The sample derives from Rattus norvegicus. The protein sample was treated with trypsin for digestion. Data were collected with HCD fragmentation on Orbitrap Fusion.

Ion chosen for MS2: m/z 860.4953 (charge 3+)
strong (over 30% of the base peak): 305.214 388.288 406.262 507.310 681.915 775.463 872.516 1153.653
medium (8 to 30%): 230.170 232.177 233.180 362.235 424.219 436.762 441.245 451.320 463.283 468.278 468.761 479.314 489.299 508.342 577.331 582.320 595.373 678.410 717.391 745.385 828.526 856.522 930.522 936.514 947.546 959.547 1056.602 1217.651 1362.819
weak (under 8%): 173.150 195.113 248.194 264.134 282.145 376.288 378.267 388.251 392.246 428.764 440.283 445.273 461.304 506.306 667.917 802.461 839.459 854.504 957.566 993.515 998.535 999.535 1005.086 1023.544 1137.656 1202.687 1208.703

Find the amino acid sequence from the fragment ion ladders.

The precursor sits at m/z 860.4953 with charge 3+, so the neutral mass is 2578.464 Da.

y series, read from the C-terminus, beginning at water plus a proton (19.018):
y1 451.320: +432.302 = K(+304.21)
y2 508.342: +57.022 = G
y3 595.373: +87.031 = S
y5 839.459: +244.086 = a gap, perhaps D + E, or M(+15.99) + P
y6 936.514: +97.055 = P
y7 1023.544: +87.030 = S
y9 1217.651: +194.107 = maybe P + P
Intact peptide (MH+) less the final y ion: 1361.82 = an unread stretch

Reading from the N-terminal end, the b series starts at a proton (1.007):
b1 406.262: +405.255 = T with the terminal +304.21
b2 507.310: +101.048 = T
b ion 802.461: +295.151 = an unread stretch
b ion 930.522: +128.061 = Q
b ion 1362.819: +432.297 = K(+304.21)

Partial sequence: [TMTpro]-TT(295.151 Da)QK[TMTpro](194.107 Da)SP(244.086 Da)SGK[TMTpro].

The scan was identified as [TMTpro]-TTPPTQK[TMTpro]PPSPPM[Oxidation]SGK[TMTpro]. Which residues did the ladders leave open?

295.151 = PPT (calculated 295.153)
194.107 = PP (calculated 194.106)
244.086 = PM[Oxidation] (calculated 244.088)
The peptide's calculated mass is 2578.461 Da.

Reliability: near certain
Peak assignments: 264.134 = internal PPS-18; 282.145 = internal PPS; 305.214 = whole tag; 378.267 = a1; 406.262 = b1; 424.219 = internal PPTQ; 436.762 = y6-64^2+; 451.320 = y1; 468.761 = y6^2+; 479.314 = a2; 489.299 = b2-18; 507.310 = b2; 508.342 = y2; 595.373 = y3; 678.410 = y4-64; 681.915 = b7^2+; 775.463 = y5-64; 802.461 = b5; 839.459 = y5; 856.522 = internal PPTQK[TMTpro]; 872.516 = y6-64; 930.522 = b6; 936.514 = y6; 959.547 = y7-64; 1023.544 = y7; 1056.602 = y8-64; 1153.653 = y9-64; 1217.651 = y9; 1362.819 = b7